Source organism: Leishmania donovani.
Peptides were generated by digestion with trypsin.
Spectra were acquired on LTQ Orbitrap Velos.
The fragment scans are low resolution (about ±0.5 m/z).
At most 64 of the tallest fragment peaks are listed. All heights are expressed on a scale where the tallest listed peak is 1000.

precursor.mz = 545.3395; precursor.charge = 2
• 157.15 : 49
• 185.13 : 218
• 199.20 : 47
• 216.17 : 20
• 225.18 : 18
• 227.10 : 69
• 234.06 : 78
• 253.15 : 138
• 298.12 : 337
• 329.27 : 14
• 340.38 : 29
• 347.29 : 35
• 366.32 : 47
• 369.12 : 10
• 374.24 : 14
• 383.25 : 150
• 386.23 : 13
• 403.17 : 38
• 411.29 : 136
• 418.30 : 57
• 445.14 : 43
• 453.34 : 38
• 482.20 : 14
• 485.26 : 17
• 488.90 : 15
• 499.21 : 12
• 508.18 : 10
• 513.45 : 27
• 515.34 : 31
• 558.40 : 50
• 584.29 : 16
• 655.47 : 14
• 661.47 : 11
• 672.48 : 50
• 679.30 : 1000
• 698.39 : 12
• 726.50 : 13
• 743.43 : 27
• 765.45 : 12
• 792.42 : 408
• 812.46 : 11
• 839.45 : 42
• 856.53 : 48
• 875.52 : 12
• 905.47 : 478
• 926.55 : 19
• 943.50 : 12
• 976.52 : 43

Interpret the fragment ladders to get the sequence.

With a charge of 2+, the precursor at m/z 545.3395 amounts to 1088.664 Da as a neutral molecule.

Reading the y ions from the C-terminus, with water plus a proton (19.018) as the start:
y2 234.06: +215.04 = a gap that fits K/Q + S, or N + T (order open)
y3 347.29: +113.23 = L/I
y4 418.30: +71.01 = A
y6 679.30: +261.00 = a gap that fits C(+57.02) + T, or F + N, or M(+15.99) + N (order open)
y7 792.42: +113.12 = L/I
y8 905.47: +113.05 = L/I
y9 976.52: +71.05 = A
Remaining mass between the last y ion and MH+: 113.15 = L/I

Here is the b series, read from the N-terminus and starting from a proton (1.007):
b2 185.13: +184.12 = a gap that fits A + L/I, or P + S (order open)
b3 298.12: +112.99 = L/I
b4 411.29: +113.17 = L/I
b5 558.40: +147.11 = F
b6 672.48: +114.08 = N
b7 743.43: +70.95 = A
b8 856.53: +113.10 = L/I
Delta mass, final b ion to full peptide (MH+ minus water): 215.13 = a gap that fits K/Q + S, or N + T (order open)

Reading, N- to C-terminus: LALLFNAL[215.04] (unresolved stretches are given as masses). Read L as L or I.

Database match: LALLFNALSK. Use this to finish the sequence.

Gap 215.04 -> SK (215.127)
Whole peptide: calculated 1088.659 Da, measured 1088.664.

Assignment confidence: very strong
Ion assignments:
234.06 → y2
347.29 → y3
418.30 → y4
679.30 → y6
340.38 → y6^2
792.42 → y7
905.47 → y8
453.34 → y8^2
976.52 → y9
185.13 → b2
298.12 → b3
411.29 → b4
558.40 → b5
672.48 → b6
743.43 → b7
856.53 → b8
515.34 → y5-NH3
839.45 → b8-NH3
157.15 → a2
383.25 → a4